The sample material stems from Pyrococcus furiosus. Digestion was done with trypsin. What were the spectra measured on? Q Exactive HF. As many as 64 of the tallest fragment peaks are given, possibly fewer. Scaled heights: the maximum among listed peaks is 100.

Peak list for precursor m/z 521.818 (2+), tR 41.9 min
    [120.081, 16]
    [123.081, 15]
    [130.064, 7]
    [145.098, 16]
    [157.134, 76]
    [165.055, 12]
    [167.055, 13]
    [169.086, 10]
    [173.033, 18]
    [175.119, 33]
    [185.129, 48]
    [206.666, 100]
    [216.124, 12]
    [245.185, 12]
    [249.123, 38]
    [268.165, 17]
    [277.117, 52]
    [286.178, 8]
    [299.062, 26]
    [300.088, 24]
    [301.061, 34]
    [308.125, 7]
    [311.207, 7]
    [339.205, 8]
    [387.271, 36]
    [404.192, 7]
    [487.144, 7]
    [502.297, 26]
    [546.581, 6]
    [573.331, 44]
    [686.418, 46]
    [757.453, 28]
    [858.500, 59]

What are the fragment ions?
175.119  y1
387.271  y3
502.297  y4
573.331  y5
686.418  y6
757.453  y7
858.500  y8
185.129  b2
286.178  b3
268.165  b3-H2O
339.205  b4-H2O
157.134  a2

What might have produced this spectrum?
1) ALTALADLVR, 0.99